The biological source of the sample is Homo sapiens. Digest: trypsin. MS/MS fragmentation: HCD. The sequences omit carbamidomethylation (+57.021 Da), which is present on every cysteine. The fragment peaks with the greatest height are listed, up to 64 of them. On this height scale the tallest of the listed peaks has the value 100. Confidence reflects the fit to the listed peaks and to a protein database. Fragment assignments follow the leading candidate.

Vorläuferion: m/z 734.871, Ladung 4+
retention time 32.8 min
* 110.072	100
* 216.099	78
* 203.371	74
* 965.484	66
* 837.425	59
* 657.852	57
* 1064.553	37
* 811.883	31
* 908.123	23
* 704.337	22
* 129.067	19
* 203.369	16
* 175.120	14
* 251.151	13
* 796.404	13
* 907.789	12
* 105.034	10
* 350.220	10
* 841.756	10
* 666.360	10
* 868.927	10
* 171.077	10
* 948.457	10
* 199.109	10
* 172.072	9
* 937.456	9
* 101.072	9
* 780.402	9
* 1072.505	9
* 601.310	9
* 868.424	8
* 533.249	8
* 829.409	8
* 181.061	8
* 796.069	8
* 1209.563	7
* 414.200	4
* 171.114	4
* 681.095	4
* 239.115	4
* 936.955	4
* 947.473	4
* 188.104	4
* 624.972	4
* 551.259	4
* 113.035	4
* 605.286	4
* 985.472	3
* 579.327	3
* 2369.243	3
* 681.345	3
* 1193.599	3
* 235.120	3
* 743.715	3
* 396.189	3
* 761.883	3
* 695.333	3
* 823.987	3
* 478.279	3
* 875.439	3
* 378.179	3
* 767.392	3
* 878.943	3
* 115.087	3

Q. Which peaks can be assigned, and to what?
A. 101.072 immonium Q | 110.072 immonium H | 171.114 int(GI) | 172.072 int(GN) | 175.120 y1 | 188.104 a2 | 199.109 int(PT) | 216.099 b2 | 239.115 int(TH) | 251.151 int(LH) | 350.220 int(LHV) | 396.189 b4-H2O | 414.200 b4 | 478.279 int(LHVQ) | 533.249 b5-H2O | 551.259 b5 | 579.327 y5 | 601.310 y11(2+) | 624.972 b17(3+) | 657.852 y12(2+) | 666.360 y6 | 681.095 y25(4+) | 681.345 y25(4+) iso1 | 780.402 y7 | 796.069 y22(3+) | 796.404 y22(3+) iso1 | 811.883 b15(2+) | 837.425 y8 | 841.756 y23(3+) | 868.424 b16(2+) | 868.927 b16(2+) iso1 | 875.439 y24(3+) | 907.789 y25(3+) | 908.123 y25(3+) iso1 | 936.955 b17(2+) | 937.456 y17(2+) | 947.473 y9-H2O | 965.484 y9 | 1064.553 y10 | 1193.599 y22(2+)

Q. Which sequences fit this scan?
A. TNPTHSATRPQQTSDLHVQGNSSGIFR
Probability: 99%